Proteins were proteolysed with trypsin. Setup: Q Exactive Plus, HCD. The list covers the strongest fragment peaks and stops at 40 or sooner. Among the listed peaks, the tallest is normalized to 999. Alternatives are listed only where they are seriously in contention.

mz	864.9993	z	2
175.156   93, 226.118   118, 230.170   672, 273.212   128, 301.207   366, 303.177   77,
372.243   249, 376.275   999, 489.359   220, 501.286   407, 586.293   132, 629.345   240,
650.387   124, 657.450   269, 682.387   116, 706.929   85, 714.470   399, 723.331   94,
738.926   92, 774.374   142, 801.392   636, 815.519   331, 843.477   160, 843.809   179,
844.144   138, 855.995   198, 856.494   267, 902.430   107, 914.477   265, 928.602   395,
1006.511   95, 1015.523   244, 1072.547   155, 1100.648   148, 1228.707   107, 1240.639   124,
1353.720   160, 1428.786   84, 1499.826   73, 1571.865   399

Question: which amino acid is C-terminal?
Lysine, K.

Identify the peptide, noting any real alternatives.
1) (tmt)-AAEQGDITGPAIK(tmt), probability 99%

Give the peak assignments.
226.118 → GPA internal
230.170 → intact tag
273.212 → a1
301.207 → b1
372.243 → b2
376.275 → y1
489.359 → y2
501.286 → b3
629.345 → b4
657.450 → y4
714.470 → y5
801.392 → b6
815.519 → y6
855.995 → p-H2O++
856.494 → p-H2O++ M+1
914.477 → b7
928.602 → y7
1015.523 → b8
1072.547 → b9
1100.648 → y9
1228.707 → y10
1240.639 → b11
1353.720 → b12
1428.786 → y12

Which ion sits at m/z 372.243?
That peak, m/z 372.243, is b2: the first 2 residues (AA), charge 1+.

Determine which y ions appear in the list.
y1, y2, y4, y5, y6, y7, y9, y10 and y12.